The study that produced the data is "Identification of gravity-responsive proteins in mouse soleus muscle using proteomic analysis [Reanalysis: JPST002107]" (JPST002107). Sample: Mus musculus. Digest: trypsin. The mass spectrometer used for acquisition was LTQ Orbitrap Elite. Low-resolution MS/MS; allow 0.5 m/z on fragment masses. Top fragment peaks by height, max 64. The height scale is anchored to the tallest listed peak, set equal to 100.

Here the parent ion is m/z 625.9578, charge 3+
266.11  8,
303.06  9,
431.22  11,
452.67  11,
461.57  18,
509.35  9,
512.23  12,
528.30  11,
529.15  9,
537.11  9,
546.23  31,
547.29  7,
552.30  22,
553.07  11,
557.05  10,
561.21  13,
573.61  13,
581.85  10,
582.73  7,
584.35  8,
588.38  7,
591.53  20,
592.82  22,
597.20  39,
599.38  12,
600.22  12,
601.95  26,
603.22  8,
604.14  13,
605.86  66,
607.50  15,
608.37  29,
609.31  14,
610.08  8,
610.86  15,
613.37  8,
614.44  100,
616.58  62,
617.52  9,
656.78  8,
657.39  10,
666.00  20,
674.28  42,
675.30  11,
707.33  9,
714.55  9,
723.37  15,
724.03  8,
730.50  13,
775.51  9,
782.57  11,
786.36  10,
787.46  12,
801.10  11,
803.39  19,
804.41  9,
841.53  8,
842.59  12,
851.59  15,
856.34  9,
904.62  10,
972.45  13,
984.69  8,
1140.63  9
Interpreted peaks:
| m/z | ion |
|---|---|
| 303.06 | y2 |
| 431.22 | y3 |
| 452.67 | y7²⁺ |
| 512.23 | b3 |
| 528.30 | y4-H2O or b8-H2O²⁺ |
| 537.11 | b8²⁺ |
| 546.23 | y4 |
| 547.29 | y4 13C |
| 601.95 | b9²⁺ |
| 608.37 | b4-NH3 |
| 609.31 | b4-NH3 13C |
| 666.00 | b10²⁺ |
| 674.28 | y5 |
| 675.30 | y5 13C |
| 723.37 | b11²⁺ |
| 775.51 | y12²⁺ |
| 786.36 | y6-NH3 |
| 787.46 | b12²⁺ |
| 803.39 | y6 |
| 804.41 | y6 13C |
| 841.53 | b6 |
| 842.59 | b13-H2O²⁺ |
| 851.59 | b13²⁺ |
| 972.45 | b7 |
Sequence: YYK[Carbamidomethyl]LSEMTEQDQQR, long shot, 35% / [Carbamidomethyl]-YYKLSEMTEQDQQR, long shot, 35% / other, long shot, 30%
The peaks do not settle the modification site.
Observed mass: 1874.852 Da